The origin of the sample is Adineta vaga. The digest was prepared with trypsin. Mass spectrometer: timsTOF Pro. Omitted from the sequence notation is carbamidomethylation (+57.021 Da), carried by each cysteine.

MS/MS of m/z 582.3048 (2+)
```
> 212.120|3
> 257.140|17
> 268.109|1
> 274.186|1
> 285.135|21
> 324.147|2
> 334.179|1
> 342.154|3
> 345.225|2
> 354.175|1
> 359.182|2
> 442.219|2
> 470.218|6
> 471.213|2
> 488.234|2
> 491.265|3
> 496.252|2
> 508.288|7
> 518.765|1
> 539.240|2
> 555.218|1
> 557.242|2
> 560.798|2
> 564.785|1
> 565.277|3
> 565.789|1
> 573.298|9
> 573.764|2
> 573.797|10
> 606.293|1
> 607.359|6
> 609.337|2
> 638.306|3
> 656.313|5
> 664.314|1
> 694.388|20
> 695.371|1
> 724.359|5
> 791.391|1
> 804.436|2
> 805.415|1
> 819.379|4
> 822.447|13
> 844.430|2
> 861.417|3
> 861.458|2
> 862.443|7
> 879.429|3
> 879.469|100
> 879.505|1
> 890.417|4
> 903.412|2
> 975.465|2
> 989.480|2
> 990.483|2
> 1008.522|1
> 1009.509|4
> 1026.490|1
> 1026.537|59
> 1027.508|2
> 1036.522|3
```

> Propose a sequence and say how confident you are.
HFGQSVYAVR
Conf.: secure, 99%
Could also be: nothing close

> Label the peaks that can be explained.
274.186 y2, 345.225 y3, 508.288 y4, 607.359 y5, 694.388 y6, 822.447 y7, 879.469 y8, 1026.537 y9, 285.135 b2, 342.154 b3, 470.218 b4, 557.242 b5, 656.313 b6, 819.379 b7, 890.417 b8, 989.480 b9, 491.265 y4-NH3, 804.436 y7-H2O, 805.415 y7-NH3, 861.458 y8-H2O, 862.443 y8-NH3, 1008.522 y9-H2O, 1009.509 y9-NH3, 324.147 b3-H2O, 539.240 b5-H2O, 638.306 b6-H2O, 257.140 a2, 442.219 a4, 573.298 parent-H2O²⁺, 334.179 int. VYA, 573.797 parent-H2O²⁺ 13C, 990.483 b9 13C

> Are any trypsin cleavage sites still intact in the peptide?
It has none.

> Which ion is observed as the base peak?
The annotation at m/z 879.469 is y8, which stands for the last 8 residues (GQSVYAVR), charge 1+.